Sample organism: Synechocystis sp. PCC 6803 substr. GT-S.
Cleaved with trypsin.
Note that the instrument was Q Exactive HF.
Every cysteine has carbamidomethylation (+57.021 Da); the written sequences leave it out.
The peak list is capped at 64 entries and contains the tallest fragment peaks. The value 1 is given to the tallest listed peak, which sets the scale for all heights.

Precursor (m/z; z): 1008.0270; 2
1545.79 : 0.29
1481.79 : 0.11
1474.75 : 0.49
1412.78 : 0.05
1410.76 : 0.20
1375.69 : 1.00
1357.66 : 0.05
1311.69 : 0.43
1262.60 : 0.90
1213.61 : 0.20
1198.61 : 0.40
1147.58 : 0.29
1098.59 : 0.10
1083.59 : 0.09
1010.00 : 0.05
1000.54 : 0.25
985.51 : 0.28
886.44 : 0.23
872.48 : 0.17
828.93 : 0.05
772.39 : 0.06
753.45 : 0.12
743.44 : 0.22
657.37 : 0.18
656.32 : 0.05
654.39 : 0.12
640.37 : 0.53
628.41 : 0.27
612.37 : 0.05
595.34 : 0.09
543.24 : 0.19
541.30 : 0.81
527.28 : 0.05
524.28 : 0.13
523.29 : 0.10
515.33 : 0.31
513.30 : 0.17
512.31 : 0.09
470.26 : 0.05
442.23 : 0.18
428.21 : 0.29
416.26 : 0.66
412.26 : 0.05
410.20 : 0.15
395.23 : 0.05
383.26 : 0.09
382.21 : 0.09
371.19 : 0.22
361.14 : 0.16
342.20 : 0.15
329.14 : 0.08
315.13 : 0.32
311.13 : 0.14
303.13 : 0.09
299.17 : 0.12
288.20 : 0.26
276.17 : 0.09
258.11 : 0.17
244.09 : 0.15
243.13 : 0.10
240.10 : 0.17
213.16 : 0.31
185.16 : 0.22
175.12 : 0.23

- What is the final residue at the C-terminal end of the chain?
  That is arginine (R).

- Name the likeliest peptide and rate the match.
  {"VLEQAVIDM[+15.9949]QEDLVQLR": "99%"}

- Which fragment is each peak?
  175.12 (y1), 185.16 (a2), 213.16 (b2), 240.10 (int. EQ-H2O), 243.13 (int. LE), 258.11 (int. EQ), 288.20 (y2), 299.17 (int. QAV), 311.13 (int. EQA-H2O), 329.14 (int. EQA), 342.20 (b3), 371.19 (int. LEQ), 412.26 (int. QAVI), 416.26 (y3), 428.21 (int. EQAV), 442.23 (int. LEQA), 470.26 (b4), 513.30 (a5), 515.33 (y4), 523.29 (b5-H2O), 541.30 (b5), 612.37 (a6), 628.41 (y5), 640.37 (b6), 743.44 (y6), 753.45 (b7), 872.48 (y7), 1000.54 (y8), 1147.58 (y9), 1198.61 (y10-CH4SO), 1262.60 (y10), 1311.69 (y11-CH4SO), 1375.69 (y11), 1410.76 (y12-CH4SO), 1474.75 (y12), 1481.79 (y13-CH4SO), 1545.79 (y13)

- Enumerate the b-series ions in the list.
  b2, b3, b4, b5, b6 and b7.